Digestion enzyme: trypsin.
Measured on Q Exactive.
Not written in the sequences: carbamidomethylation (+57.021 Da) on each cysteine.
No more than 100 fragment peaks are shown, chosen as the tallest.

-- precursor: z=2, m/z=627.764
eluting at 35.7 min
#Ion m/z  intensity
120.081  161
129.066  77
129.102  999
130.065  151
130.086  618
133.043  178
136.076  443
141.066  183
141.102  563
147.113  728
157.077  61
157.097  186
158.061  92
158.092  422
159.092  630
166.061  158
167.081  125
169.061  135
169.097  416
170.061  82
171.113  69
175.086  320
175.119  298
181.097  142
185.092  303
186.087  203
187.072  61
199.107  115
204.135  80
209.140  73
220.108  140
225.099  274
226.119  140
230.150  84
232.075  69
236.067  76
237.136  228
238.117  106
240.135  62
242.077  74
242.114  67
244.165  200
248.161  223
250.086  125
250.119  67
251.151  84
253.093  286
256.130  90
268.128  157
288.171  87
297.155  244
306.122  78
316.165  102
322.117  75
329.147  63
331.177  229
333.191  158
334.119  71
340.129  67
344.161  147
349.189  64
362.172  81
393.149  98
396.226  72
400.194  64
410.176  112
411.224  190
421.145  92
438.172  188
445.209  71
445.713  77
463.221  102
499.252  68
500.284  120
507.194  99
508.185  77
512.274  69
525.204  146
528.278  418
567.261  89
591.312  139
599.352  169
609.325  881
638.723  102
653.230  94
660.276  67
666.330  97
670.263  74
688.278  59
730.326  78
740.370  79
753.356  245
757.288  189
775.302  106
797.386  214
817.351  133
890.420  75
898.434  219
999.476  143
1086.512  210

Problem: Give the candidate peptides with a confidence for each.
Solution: NADHSYSM(+15.99)WK 99%

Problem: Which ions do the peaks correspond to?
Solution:
y1-18: 129.102
y1-17: 130.086
Imm-Y: 136.076
y1: 147.113
a2: 158.092
Imm-W: 159.092
b2-17: 169.061
b2: 186.087
y2-17: 316.165
y2: 333.191
a4: 410.176
b4-17: 421.145
b4: 438.172
b5-18: 507.194
b5-17: 508.185
b5: 525.204
y4: 567.261
a6: 660.276
b6-18: 670.263
b6: 688.278
y5: 730.326
y6-64: 753.356
b7-18: 757.288
b7: 775.302
y6: 817.351
y7-64: 890.420

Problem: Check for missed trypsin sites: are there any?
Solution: There are none.